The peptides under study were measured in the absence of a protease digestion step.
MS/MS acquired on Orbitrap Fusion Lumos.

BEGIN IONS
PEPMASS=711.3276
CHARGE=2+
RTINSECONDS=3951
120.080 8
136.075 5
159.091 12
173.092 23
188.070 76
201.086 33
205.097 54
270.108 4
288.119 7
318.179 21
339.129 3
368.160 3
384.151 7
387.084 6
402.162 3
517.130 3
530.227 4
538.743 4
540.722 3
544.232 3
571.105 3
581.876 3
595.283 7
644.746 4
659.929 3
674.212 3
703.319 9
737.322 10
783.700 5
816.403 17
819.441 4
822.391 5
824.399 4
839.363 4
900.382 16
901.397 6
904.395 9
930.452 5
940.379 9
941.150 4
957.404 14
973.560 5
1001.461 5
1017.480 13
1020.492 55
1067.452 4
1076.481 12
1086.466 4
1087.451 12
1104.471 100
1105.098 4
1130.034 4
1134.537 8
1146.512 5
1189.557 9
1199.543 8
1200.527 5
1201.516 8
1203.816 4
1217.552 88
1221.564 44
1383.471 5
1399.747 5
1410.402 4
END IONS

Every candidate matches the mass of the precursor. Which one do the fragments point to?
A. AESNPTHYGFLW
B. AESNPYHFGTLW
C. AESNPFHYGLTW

Best fit: A
In terms of matched b and y ions, the counts are 14 for A, 10 for B and 8 for C.

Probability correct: 0.99
Ion assignments: 120.080 = Imm-F, 136.075 = Imm-Y, 159.091 = Imm-W, 173.092 = a2, 201.086 = b2, 205.097 = y1, 270.108 = b3-H2O, 288.119 = b3, 318.179 = y2, 368.160 = internal YGF, 384.151 = b4-H2O, 402.162 = b4, 544.232 = b10-NH3^2, 703.319 = internal PTHYGF, 737.322 = b7, 822.391 = y6, 900.382 = b8, 940.379 = b9-NH3, 957.404 = b9, 1020.492 = y8, 1076.481 = a10, 1086.466 = b10-H2O, 1087.451 = b10-NH3, 1104.471 = b10, 1134.537 = y9, 1189.557 = a11, 1199.543 = b11-H2O, 1200.527 = b11-NH3, 1217.552 = b11, 1221.564 = y10